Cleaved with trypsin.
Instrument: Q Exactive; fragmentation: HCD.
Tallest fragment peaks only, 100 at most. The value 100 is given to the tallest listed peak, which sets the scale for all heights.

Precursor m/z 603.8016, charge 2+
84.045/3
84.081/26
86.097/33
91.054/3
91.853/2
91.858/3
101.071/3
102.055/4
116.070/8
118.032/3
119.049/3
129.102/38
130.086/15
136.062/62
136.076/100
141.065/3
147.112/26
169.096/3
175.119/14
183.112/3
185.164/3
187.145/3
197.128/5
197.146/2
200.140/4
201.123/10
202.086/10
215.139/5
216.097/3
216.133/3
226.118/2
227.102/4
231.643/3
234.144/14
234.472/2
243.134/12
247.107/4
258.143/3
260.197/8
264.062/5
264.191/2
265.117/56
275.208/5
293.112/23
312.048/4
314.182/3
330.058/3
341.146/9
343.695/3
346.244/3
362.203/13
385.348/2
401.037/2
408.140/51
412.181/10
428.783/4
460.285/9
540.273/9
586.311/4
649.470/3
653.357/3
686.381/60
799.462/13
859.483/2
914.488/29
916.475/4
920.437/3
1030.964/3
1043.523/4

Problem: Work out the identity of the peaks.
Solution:
147.112	y1
275.208	y2
346.244	y3
460.285	y4
686.381	y6
343.695	y6²⁺
799.462	y7
914.488	y8
1043.523	y9
293.112	b2
408.140	b3
129.102	y1-H2O
130.086	y1-NH3
265.117	a2
200.140	internal AK
227.102	internal PE
314.182	internal NAK
341.146	internal PEN
412.181	internal PENA
540.273	internal PENAK
84.045	immonium E-H2O
84.081	immonium K-NH3
86.097	immonium L/I
102.055	immonium E
136.076	immonium Y

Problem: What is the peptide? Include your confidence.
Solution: YEDLPENAKK
How sure: 99%
Runners-up: none in contention

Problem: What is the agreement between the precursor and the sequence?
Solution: Using the theoretical m/z of 603.8037, one obtains an error of -3.5 ppm.

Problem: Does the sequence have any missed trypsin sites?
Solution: Missed sites: 1, after K9.